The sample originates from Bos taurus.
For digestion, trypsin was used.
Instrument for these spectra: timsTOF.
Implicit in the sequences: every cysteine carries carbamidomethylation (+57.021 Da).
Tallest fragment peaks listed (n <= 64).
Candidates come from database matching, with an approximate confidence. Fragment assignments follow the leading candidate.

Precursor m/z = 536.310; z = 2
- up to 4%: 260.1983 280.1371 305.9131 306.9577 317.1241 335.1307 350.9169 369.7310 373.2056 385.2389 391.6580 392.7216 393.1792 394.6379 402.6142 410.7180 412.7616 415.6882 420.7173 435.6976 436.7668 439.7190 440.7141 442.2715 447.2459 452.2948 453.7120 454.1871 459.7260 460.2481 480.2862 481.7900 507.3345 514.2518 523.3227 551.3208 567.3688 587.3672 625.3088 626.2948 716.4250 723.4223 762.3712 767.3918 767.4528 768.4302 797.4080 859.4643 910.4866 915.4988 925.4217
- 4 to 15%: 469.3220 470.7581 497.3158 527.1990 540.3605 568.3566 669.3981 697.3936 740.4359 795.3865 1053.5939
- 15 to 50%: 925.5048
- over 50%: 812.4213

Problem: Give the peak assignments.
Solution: 260.1983: y2 +LK, 915.4988: y8, 497.3158: b4, 568.3566: b5 +A, 697.3936: b6 +E, 812.4213: b7 +D, 925.5048: b8 +L, 480.2862: b4-NH3, 551.3208: b5-NH3, 795.3865: b7-NH3, 469.3220: a4, 540.3605: a5, 669.3981: a6

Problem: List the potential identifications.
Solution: RVQLAEDLK
How sure: 99%

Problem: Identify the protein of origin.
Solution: Dynamin-like GTPase OPA1, mitochondrial (OPA1, A0A3Q1LJL3), residues 1003 to 1011.